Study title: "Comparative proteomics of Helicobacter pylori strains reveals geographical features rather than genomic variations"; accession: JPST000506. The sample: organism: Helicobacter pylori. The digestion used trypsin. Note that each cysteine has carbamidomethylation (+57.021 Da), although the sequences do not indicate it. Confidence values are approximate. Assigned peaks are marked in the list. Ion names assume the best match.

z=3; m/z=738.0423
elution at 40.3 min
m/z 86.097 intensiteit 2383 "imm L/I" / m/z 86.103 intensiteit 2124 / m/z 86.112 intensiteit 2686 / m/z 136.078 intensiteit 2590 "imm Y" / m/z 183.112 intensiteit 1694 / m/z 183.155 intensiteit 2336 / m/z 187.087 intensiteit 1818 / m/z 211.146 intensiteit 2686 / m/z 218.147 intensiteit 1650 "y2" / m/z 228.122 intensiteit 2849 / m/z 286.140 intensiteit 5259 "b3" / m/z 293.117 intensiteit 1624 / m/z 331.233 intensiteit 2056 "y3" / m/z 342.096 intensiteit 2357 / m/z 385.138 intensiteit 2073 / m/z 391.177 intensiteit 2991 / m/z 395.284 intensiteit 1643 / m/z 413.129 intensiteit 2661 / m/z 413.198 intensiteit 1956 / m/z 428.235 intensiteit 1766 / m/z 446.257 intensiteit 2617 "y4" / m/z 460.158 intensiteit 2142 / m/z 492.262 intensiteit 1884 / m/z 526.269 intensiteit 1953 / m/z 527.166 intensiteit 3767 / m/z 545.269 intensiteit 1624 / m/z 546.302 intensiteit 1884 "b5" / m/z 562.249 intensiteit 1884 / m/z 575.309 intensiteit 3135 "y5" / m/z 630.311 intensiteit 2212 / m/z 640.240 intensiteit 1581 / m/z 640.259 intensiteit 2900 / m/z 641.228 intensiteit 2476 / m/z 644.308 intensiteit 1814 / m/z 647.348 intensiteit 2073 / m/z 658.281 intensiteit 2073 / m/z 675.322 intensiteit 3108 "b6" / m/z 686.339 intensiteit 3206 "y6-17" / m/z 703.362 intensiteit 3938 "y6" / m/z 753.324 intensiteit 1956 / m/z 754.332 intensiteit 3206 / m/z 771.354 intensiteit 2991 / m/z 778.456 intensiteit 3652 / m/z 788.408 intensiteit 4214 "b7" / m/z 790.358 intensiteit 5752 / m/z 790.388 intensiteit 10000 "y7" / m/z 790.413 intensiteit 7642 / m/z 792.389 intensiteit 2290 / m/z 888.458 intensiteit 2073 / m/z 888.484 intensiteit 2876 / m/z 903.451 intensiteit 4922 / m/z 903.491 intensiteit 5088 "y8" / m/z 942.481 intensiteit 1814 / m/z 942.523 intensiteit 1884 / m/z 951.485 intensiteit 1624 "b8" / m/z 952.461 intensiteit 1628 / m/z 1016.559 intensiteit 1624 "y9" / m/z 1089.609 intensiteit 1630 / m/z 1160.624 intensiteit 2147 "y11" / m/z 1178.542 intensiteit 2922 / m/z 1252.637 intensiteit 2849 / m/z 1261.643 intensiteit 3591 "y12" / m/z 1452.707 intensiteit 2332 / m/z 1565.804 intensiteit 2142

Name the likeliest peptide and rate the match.
LGDLFEIYTGSLLSQEDLAK (almost certain, 99%)

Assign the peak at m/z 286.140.
The peak at m/z 286.140 is b3: the first 3 residues (LGD), charge 1+.